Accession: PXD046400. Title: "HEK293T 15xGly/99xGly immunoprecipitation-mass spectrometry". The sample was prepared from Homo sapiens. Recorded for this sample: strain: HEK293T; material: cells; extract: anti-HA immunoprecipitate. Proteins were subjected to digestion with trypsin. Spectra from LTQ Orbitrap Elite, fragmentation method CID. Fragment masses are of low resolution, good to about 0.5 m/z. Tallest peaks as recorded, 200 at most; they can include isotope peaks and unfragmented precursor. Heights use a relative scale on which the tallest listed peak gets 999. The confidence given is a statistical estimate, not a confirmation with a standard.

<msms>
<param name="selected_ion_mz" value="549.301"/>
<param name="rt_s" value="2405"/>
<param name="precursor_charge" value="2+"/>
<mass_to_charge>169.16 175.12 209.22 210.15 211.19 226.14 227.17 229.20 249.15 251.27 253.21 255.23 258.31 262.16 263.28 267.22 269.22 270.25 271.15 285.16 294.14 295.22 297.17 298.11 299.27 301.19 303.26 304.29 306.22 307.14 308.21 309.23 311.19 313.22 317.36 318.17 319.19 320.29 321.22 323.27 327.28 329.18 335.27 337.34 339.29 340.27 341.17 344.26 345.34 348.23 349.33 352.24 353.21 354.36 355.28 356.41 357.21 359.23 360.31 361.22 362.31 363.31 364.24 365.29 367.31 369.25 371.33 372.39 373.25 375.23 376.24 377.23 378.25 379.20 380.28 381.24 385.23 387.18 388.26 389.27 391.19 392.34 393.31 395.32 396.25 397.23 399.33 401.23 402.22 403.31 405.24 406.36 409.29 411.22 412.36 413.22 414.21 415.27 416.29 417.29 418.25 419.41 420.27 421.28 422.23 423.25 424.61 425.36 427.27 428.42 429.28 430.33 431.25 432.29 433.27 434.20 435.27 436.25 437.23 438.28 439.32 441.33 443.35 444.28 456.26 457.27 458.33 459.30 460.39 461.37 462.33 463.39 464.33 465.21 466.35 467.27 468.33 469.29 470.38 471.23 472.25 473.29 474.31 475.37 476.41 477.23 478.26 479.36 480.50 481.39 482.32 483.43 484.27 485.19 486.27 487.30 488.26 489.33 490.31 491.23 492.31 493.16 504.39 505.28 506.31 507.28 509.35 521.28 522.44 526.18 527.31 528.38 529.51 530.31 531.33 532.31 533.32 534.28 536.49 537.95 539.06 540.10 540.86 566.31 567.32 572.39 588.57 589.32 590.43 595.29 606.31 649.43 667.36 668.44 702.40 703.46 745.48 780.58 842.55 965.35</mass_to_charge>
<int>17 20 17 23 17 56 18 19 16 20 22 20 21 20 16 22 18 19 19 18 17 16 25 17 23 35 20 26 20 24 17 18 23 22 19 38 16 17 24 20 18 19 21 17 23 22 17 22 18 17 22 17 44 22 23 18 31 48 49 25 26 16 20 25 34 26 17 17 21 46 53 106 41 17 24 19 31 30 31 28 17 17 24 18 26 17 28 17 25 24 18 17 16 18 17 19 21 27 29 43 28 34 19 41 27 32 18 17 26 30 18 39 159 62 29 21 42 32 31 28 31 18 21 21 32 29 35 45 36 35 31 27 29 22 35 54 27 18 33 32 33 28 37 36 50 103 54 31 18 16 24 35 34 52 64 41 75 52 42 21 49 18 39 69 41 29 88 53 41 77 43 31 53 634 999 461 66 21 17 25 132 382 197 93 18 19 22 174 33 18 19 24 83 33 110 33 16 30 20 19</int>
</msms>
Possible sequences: not identified
Neutral mass: 1096.587 Da